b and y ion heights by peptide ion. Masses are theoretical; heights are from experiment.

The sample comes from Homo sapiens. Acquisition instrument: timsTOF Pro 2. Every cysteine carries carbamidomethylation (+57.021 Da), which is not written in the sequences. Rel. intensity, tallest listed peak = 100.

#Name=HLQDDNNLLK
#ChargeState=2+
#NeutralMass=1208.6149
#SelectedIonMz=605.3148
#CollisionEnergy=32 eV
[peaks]
> mz:251.1503 ab:41 = b2
> mz:379.2088 ab:80 = b3
> mz:494.2358 ab:68 = b4
> mz:716.3937 ab:38 = y6
> mz:723.3057 ab:80 = b6
> mz:831.4207 ab:30 = y7
> mz:959.4792 ab:90 = y8
> mz:1072.5634 ab:100 = y9

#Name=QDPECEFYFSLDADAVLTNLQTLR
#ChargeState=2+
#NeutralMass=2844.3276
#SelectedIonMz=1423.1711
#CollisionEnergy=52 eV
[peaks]
> mz:389.2507 ab:55 = y3
> mz:470.1881 ab:17 = b4
> mz:517.3093 ab:87 = y4
> mz:630.2188 ab:78 = b5
> mz:630.3933 ab:62 = y5
> mz:759.2614 ab:43 = b6
> mz:845.4839 ab:37 = y7
> mz:906.3298 ab:93 = b7
> mz:958.5680 ab:100 = y8
> mz:1057.6365 ab:17 = y9
> mz:1069.3932 ab:33 = b8
> mz:1128.6736 ab:18 = y10
> mz:1216.4615 ab:63 = b9
> mz:1243.7004 ab:17 = y11
> mz:1303.4935 ab:50 = b10
> mz:1314.7375 ab:40 = y12
> mz:1416.5776 ab:37 = b11
> mz:1629.8806 ab:60 = y15

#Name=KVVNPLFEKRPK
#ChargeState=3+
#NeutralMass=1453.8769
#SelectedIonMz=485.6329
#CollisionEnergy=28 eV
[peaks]
> mz:400.2667 ab:28 = y3
> mz:402.7400 ab:15 = y6²⁺
> mz:441.2820 ab:24 = b4
> mz:507.8084 ab:90 = y8²⁺
> mz:528.3616 ab:43 = y4
> mz:564.8298 ab:72 = y9²⁺
> mz:614.3641 ab:18 = y10²⁺
> mz:657.4042 ab:76 = y5
> mz:663.8983 ab:100 = y11²⁺
> mz:804.4727 ab:66 = y6
> mz:1014.6095 ab:43 = y8
> mz:1128.6523 ab:12 = y9